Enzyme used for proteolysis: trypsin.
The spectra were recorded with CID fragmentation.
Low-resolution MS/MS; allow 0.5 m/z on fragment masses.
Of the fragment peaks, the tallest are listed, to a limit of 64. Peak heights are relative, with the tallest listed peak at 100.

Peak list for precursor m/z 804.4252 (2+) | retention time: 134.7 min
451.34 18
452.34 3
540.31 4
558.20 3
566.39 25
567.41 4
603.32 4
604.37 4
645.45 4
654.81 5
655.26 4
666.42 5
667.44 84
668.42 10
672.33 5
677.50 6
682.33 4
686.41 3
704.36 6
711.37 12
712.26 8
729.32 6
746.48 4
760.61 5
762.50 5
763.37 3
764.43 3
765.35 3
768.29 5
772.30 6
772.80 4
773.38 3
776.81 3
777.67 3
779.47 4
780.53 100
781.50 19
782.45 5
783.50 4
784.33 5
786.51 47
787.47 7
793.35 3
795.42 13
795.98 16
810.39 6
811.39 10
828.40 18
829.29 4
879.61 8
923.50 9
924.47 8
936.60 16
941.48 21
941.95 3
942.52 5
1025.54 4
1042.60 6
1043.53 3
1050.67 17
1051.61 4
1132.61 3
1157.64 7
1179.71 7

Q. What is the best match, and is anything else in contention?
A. EAVEENGVITDK[TMTpro] (99%)

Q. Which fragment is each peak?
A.
- 451.34: y1
- 452.34: y1 isotope
- 540.31: b5-H2O
- 558.20: b5
- 566.39: y2
- 567.41: y2 isotope
- 655.26: b6-NH3
- 667.44: y3
- 668.42: y3 isotope
- 672.33: b6
- 711.37: b7-H2O
- 729.32: b7
- 762.50: y4-H2O
- 780.53: y4
- 781.50: y4 isotope
- 795.42: precursor-H2O++
- 810.39: b8-H2O
- 811.39: b8-NH3
- 828.40: b8
- 829.29: b8 isotope
- 879.61: y5
- 923.50: b9-H2O
- 936.60: y6
- 941.48: b9
- 1025.54: b10-NH3
- 1042.60: b10
- 1043.53: b10 isotope
- 1050.67: y7
- 1051.61: y7 isotope
- 1157.64: b11
- 1179.71: y8

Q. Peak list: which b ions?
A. b5, b6, b7, b8, b9, b10 and b11.

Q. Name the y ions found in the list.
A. y1, y2, y3, y4, y5, y6, y7 and y8.

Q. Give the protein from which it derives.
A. Lymphokine-activated killer T-cell-originated protein kinase (PBK, Q96KB5), residues 216 to 227.